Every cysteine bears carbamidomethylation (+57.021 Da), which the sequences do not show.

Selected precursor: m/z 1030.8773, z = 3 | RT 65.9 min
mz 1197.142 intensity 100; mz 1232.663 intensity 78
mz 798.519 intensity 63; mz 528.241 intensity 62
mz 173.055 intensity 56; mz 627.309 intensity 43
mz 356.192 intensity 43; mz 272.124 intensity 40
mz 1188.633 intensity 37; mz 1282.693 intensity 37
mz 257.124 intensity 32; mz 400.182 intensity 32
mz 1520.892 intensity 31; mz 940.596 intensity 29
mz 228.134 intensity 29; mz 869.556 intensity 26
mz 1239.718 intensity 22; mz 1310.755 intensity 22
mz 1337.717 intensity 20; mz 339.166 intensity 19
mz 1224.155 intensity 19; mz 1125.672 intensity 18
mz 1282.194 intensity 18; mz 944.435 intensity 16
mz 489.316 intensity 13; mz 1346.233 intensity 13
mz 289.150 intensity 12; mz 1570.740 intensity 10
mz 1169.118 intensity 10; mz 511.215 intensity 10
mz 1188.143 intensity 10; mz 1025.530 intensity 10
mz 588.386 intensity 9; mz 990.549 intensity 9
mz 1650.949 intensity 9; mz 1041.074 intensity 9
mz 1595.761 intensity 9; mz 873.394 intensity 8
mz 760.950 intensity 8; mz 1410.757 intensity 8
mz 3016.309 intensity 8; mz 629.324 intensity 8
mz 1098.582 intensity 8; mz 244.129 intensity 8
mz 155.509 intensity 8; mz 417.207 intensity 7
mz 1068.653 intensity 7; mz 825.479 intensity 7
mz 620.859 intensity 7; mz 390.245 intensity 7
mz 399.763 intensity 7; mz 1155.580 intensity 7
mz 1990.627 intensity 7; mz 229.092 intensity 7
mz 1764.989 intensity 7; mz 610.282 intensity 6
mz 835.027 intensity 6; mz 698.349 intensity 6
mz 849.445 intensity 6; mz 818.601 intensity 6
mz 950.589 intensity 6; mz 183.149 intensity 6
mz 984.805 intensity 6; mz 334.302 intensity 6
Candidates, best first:
  (carb)-EVQQVAPTNTSKDEPIANGQAAPIVVSRK | 90%
Molecular formula: C131H220N40O46
Calculated monoisotopic mass: 3089.6105 Da
Precursor error: -0.2 ppm
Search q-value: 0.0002
Protein: Venom dipeptidyl peptidase 4 (LOC113501552, A0A7E5WD01)
Organism: Trichoplusia ni
Stretches of unproven order: P7-N9, S11-D13, P15-I16, P23-I24, S27-K29
Labelled peaks:
mz 1197.142 intensity 100 <y(23)++>; mz 1232.663 intensity 78 <y(24)++>
mz 798.519 intensity 63 <y(7)+>; mz 528.241 intensity 62 <b(4)+>
mz 173.055 intensity 56 <b(1)+>; mz 627.309 intensity 43 <b(5)+>
mz 356.192 intensity 43 <internal VQQ>; mz 272.124 intensity 40 <b(2)+>
mz 1188.633 intensity 37 <y(23)-NH3++>; mz 1282.693 intensity 37 <y(25)++ isotope>
mz 257.124 intensity 32 <internal QQ>; mz 400.182 intensity 32 <b(3)+>
mz 1520.892 intensity 31 <y(15)+>; mz 940.596 intensity 29 <y(9)+>
mz 228.134 intensity 29 <internal VQ>; mz 869.556 intensity 26 <y(8)+>
mz 1239.718 intensity 22 <y(12)+>; mz 1310.755 intensity 22 <y(13)+>
mz 1337.717 intensity 20 <y(26)-NH3++>; mz 339.166 intensity 19 <n/a>
mz 1224.155 intensity 19 <y(24)-NH3++>; mz 1125.672 intensity 18 <y(11)+>
mz 1282.194 intensity 18 <y(25)++>; mz 944.435 intensity 16 <n/a>
mz 489.316 intensity 13 <y(4)+>; mz 1346.233 intensity 13 <y(26)++>
mz 289.150 intensity 12 <n/a>; mz 1570.740 intensity 10 <b(14)+>
mz 1169.118 intensity 10 <n/a>; mz 511.215 intensity 10 <b(4)-NH3+>
mz 1188.143 intensity 10 <y(23)-H2O++>; mz 1025.530 intensity 10 <n/a>
mz 588.386 intensity 9 <y(5)+>; mz 990.549 intensity 9 <y(19)++>
mz 1650.949 intensity 9 <n/a>; mz 1041.074 intensity 9 <y(20)++>
mz 1595.761 intensity 9 <n/a>; mz 873.394 intensity 8 <n/a>
mz 760.950 intensity 8 <y(15)++>; mz 1410.757 intensity 8 <n/a>
mz 3016.309 intensity 8 <n/a>; mz 629.324 intensity 8 <internal PTNTSK>
mz 1098.582 intensity 8 <n/a>; mz 244.129 intensity 8 <a(2)+>
mz 155.509 intensity 8 <n/a>; mz 417.207 intensity 7 <n/a>
mz 1068.653 intensity 7 <y(10)+>; mz 825.479 intensity 7 <y(16)++>
mz 620.859 intensity 7 <n/a>; mz 390.245 intensity 7 <y(3)+>
mz 399.763 intensity 7 <y(7)++>; mz 1155.580 intensity 7 <n/a>
mz 1990.627 intensity 7 <n/a>; mz 229.092 intensity 7 <n/a>
mz 1764.989 intensity 7 <n/a>; mz 610.282 intensity 6 <b(5)-NH3+>
mz 835.027 intensity 6 <n/a>; mz 698.349 intensity 6 <b(6)+>
mz 849.445 intensity 6 <n/a>; mz 818.601 intensity 6 <n/a>
mz 950.589 intensity 6 <n/a>; mz 183.149 intensity 6 <n/a>
mz 984.805 intensity 6 <n/a>; mz 334.302 intensity 6 <n/a>

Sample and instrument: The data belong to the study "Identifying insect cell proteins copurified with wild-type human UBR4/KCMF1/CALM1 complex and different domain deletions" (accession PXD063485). Sample from Trichoplusia ni. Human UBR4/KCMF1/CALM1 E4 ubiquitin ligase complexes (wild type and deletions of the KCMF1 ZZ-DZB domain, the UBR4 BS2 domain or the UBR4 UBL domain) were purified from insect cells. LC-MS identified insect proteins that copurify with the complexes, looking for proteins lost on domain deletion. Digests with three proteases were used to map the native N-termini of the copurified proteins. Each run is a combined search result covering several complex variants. The sample: strain: High Five cells; material: purified recombinant human UBR4/KCMF1/CALM1 complex with copurified insect proteins; extract: HisTrap affinity and size-exclusion purification. Proteins were cut into peptides with trypsin. Fragmentation was carried out by HCD, with Orbitrap Exploris 480 as the instrument.